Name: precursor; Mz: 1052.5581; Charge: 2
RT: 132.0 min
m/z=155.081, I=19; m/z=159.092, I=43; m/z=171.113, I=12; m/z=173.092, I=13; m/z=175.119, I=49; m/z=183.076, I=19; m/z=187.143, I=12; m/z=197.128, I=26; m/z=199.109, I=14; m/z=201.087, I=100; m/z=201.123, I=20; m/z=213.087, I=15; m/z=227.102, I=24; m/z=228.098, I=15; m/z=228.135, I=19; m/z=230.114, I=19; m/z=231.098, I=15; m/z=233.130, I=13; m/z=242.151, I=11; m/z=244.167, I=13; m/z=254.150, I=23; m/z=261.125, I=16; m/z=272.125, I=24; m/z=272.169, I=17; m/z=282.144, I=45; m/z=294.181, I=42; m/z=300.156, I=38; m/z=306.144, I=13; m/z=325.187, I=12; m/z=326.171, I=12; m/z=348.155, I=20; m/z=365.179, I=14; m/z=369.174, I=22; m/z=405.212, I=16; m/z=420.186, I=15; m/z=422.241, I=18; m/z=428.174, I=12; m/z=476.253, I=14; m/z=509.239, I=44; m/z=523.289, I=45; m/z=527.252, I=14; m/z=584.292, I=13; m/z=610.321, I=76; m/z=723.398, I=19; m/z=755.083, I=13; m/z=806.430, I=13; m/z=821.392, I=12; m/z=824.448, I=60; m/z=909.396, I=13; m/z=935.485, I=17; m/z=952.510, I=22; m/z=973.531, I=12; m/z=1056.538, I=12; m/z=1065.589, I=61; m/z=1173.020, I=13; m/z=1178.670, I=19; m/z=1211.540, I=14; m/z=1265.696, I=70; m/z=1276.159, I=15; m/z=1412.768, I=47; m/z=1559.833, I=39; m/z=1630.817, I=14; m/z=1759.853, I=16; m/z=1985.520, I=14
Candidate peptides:
1. EAVSSAFFSLLQTLSTQFK - 0.99
Modified residues: none
Formula: C97H150N22O30
Mass error: +6.1 ppm
Explained intensity: 58%
Bond coverage: 14 of 18
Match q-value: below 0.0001
Marked peaks:
m/z=155.081, I=19 (?); m/z=159.092, I=43 (?); m/z=171.113, I=12 (int. AV); m/z=173.092, I=13 (a2); m/z=175.119, I=49 (?); m/z=183.076, I=19 (b2-H2O); m/z=187.143, I=12 (?); m/z=197.128, I=26 (?); m/z=199.109, I=14 (?); m/z=201.087, I=100 (b2); m/z=201.123, I=20 (int. SL); m/z=213.087, I=15 (?); m/z=227.102, I=24 (?); m/z=228.098, I=15 (?); m/z=228.135, I=19 (?); m/z=230.114, I=19 (int. QT); m/z=231.098, I=15 (?); m/z=233.130, I=13 (?); m/z=242.151, I=11 (int. LQ); m/z=244.167, I=13 (?); m/z=254.150, I=23 (?); m/z=261.125, I=16 (?); m/z=272.125, I=24 (?); m/z=272.169, I=17 (?); m/z=282.144, I=45 (b3-H2O); m/z=294.181, I=42 (y2); m/z=300.156, I=38 (b3); m/z=306.144, I=13 (int. SAF); m/z=325.187, I=12 (?); m/z=326.171, I=12 (?); m/z=348.155, I=20 (?); m/z=365.179, I=14 (?); m/z=369.174, I=22 (b4-H2O); m/z=405.212, I=16 (y3-NH3); m/z=420.186, I=15 (?); m/z=422.241, I=18 (y3); m/z=428.174, I=12 (?); m/z=476.253, I=14 (?); m/z=509.239, I=44 (?); m/z=523.289, I=45 (y4); m/z=527.252, I=14 (b6-H2O); m/z=584.292, I=13 (?); m/z=610.321, I=76 (y5); m/z=723.398, I=19 (y6); m/z=755.083, I=13 (?); m/z=806.430, I=13 (y7-H2O); m/z=821.392, I=12 (b8-H2O); m/z=824.448, I=60 (y7); m/z=909.396, I=13 (?); m/z=935.485, I=17 (y8-NH3); m/z=952.510, I=22 (y8); m/z=973.531, I=12 (?); m/z=1056.538, I=12 (?); m/z=1065.589, I=61 (y9); m/z=1173.020, I=13 (?); m/z=1178.670, I=19 (y10); m/z=1211.540, I=14 (?); m/z=1265.696, I=70 (y11); m/z=1276.159, I=15 (?); m/z=1412.768, I=47 (y12); m/z=1559.833, I=39 (y13); m/z=1630.817, I=14 (?); m/z=1759.853, I=16 (?); m/z=1985.520, I=14 (?)

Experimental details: The specimen is from Homo sapiens. Experimental condition: strain: UM-UC-3; material: cultured cells; genotype: HDAC5 overexpression (lentiviral); health: urothelial carcinoma; medium: DMEM GlutaMAX with 10% fetal calf serum. Proteolysis was carried out with trypsin. Which instrument and fragmentation? Q Exactive and HCD.